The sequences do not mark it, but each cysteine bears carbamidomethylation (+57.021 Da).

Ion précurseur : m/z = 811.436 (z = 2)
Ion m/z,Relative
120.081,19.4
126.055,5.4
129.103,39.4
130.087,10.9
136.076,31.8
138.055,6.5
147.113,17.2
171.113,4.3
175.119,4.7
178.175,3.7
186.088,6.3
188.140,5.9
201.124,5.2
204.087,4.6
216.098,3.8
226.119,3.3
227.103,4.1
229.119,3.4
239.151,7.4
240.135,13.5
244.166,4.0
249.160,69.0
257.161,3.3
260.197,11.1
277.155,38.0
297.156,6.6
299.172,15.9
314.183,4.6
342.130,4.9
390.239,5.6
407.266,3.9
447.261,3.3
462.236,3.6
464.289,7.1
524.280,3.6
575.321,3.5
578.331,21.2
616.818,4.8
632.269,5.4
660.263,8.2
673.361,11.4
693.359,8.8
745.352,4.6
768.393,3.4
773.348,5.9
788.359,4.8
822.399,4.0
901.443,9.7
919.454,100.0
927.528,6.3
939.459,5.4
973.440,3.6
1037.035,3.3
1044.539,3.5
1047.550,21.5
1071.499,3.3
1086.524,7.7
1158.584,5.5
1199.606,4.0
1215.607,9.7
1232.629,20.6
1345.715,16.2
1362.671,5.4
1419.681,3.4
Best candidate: YILGQKPEDGGGFLK (confidence 99%)
Modified residues: none; Molecular formula: C75H116N18O22; Monoisotopic mass: 1620.8512 Da; Intensity explained: 78%; Bonds covered: 12 of 14; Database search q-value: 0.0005; Termini: one end was not made by the enzyme; Order not fixed by the main ion series: Y1-I2
Ions assigned: 147.113 y1 | 260.197 y2 | 407.266 y3 | 464.289 y4 | 578.331 y6 | 693.359 y7 | 822.399 y8 | 919.454 y9 | 1047.550 y10 | 524.280 y10++ | 1232.629 y12 | 616.818 y12++ | 1345.715 y13 | 673.361 y13++ | 277.155 b2 | 390.239 b3 | 447.261 b4 | 575.321 b5 | 1044.539 b9 | 1158.584 b11 | 1215.607 b12 | 1362.671 b13 | 129.103 y1-H2O | 130.087 y1-NH3 | 901.443 y9-H2O | 249.160 a2 | 171.113 internal LG | 186.088 internal GQ | 227.103 internal PE | 257.161 internal QK | 299.172 internal LGQ | 314.183 internal GQK | 342.130 internal PED | 120.081 immonium F | 136.076 immonium Y

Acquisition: Proteolysis: trypsin. The measurements used Orbitrap Fusion Lumos as the mass spectrometer and HCD for fragmentation.